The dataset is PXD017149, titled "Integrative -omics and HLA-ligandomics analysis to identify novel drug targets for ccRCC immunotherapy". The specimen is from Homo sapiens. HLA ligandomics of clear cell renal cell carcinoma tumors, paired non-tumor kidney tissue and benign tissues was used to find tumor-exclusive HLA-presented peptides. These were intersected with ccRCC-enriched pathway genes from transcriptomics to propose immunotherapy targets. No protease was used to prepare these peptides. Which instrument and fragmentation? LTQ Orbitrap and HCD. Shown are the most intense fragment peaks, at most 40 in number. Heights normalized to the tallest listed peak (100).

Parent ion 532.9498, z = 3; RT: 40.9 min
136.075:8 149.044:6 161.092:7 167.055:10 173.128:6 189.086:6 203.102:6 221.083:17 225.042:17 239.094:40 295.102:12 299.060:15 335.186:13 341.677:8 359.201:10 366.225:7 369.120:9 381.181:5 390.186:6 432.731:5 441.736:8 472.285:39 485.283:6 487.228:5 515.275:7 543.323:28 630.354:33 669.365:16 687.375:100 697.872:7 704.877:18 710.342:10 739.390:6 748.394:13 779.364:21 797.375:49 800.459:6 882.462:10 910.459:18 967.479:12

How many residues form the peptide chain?
Peptide length = 15 residues.

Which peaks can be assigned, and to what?
136.075 → immonium Y
161.092 → a_2
189.086 → b_2
203.102 → y_2
335.186 → y_7-H2O++
359.201 → y_3
390.186 → b_7-H2O++
472.285 → y_4
543.323 → y_5
630.354 → y_6
669.365 → y_7-H2O
687.375 → y_7
697.872 → b_13++
704.877 → y_13++
710.342 → b_6
739.390 → y_14-H2O++
748.394 → y_14++
779.364 → b_7-H2O
797.375 → b_7
800.459 → y_8
882.462 → a_8
910.459 → b_8
967.479 → b_9

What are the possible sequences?
TSTRTYSLGSALRPS
Conf.: firm, 99%
Also possible: -

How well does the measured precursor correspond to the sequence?
Taking 532.9495 as the calculated m/z, the error equals +0.5 ppm.

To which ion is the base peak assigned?
At m/z 687.375: y_7, corresponding to the last 7 residues (GSALRPS), charge 1+.